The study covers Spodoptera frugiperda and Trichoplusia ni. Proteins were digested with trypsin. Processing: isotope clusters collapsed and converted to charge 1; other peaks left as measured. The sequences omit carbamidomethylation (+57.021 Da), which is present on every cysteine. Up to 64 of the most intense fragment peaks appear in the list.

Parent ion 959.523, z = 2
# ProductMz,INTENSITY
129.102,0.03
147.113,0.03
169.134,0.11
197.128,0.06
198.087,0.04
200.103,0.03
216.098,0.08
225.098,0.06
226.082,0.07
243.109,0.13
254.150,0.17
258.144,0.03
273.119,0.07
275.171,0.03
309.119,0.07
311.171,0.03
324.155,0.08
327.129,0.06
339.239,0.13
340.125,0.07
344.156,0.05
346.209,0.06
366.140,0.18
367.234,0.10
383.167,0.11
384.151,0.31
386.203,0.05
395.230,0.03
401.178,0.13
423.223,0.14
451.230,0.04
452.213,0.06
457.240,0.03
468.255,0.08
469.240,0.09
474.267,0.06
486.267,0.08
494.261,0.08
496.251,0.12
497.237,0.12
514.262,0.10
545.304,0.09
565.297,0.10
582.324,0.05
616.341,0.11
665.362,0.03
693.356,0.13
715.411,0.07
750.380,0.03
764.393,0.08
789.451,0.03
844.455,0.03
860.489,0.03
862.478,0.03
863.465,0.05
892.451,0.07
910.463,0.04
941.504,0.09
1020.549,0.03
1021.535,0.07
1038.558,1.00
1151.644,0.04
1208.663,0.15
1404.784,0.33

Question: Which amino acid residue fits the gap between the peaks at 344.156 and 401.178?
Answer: Peak-to-peak difference 57.022; matches glycine (G), residue mass 57.021.

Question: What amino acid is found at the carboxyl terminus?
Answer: K = lysine.

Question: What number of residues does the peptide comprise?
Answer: Peptide length = 19 residues.

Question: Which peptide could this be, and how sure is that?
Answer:
#1 QNTGLPVGLPPEVAAQAQK | very high, 99%

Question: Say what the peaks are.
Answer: y1 at 147.113, y2 at 275.171, y3 at 346.209, y4 at 474.267, y5 at 545.304, y6 at 616.341, y7 at 715.411, y8 at 844.455, y9 at 941.504, y10 at 1038.558, y11 at 1151.644, y12 at 1208.663, y14 at 1404.784, b2 at 243.109, b3 at 344.156, b4 at 401.178, b5 at 514.262, y1-H2O at 129.102, y2-NH3 at 258.144, y4-NH3 at 457.240, y10-H2O at 1020.549, y10-NH3 at 1021.535, b2-H2O at 225.098, b2-NH3 at 226.082, b3-NH3 at 327.129, b4-H2O at 383.167, b4-NH3 at 384.151, b5-H2O at 496.251, b5-NH3 at 497.237, b7-NH3 at 693.356, b8-NH3 at 750.380, b9-H2O at 862.478, b9-NH3 at 863.465, a5 at 486.267, int. PV-CO at 169.134, int. PV at 197.128, int. NT-H2O at 198.087, int. AQ at 200.103, int. NT at 216.098, int. PVG at 254.150, int. NTG at 273.119, int. PPE at 324.155, int. GLPV at 367.234, int. NTGL at 386.203, int. PPEV at 423.223, int. PPEVA at 494.261, int. PPEVAA at 565.297

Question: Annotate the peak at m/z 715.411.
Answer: For m/z 715.411, the assignment is y7: the last 7 residues (VAAQAQK), charge 1+.

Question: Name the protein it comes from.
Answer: Partner of Y14 and mago (SFRICE_007003, A0A2H1WK89, Spodoptera frugiperda), residues 56 to 74 (not unique: other genes encoding it, 1).